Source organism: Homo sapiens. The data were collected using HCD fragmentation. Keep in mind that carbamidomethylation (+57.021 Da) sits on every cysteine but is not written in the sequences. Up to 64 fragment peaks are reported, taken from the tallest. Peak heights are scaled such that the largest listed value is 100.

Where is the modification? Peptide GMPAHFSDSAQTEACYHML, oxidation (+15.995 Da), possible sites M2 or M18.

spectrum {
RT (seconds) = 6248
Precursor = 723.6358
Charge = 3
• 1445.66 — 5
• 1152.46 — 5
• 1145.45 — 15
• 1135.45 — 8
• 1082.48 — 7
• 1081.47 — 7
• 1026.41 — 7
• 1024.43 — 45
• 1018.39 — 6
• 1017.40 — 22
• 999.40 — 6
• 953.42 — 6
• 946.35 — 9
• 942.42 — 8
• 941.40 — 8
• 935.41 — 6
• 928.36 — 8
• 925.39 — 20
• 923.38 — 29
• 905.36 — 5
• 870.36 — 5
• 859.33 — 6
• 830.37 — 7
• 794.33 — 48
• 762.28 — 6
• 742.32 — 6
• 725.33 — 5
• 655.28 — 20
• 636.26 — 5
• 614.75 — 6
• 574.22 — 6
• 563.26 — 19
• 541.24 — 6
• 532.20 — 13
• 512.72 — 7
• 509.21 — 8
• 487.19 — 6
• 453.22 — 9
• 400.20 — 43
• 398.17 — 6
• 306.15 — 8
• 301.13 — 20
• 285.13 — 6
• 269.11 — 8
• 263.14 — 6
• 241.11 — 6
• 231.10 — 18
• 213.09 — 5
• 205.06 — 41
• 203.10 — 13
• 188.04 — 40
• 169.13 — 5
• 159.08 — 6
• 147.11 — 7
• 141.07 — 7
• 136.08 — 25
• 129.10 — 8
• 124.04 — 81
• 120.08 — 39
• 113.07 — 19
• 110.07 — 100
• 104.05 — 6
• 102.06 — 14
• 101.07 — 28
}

Putting the modification on M2 matches y3 at 400.20, y6 at 794.33 and y8 at 1024.43; putting it on M18 does not. GM(ox)PAHFSDSAQTEACYHML, modified at M2.

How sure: 99%
Interpreted peaks:
  101.07 immonium Q
  102.06 immonium E
  104.05 immonium M
  110.07 immonium H
  120.08 immonium F
  136.08 immonium Y
  141.07 b2-CH4SO
  159.08 int SA
  203.10 int TE-CO
  205.06 b2
  213.09 int TE-H2O
  231.10 int TE
  241.11 int HM-CO
  263.14 y2
  269.11 int HM
  285.13 int HF
  301.13 int YH
  306.15 int PAH
  400.20 y3
  453.22 int PAHF
  487.19 int HFSD
  509.21 b10(2+)
  512.72 y8(2+)
  532.20 int ACYH
  563.26 y4
  614.75 b12-H2O(2+)
  655.28 int PAHFSD
  794.33 y6
  859.33 b8
  905.36 y7-H2O
  923.38 y7
  925.39 y16-H2O(2+)
  928.36 b9-H2O
  946.35 b9
  953.42 b10-CH4SO
  999.40 b10-H2O
  1017.40 b10
  1024.43 y8
  1081.47 b11-CH4SO
  1135.45 y9-NH3
  1145.45 b11
  1152.46 y9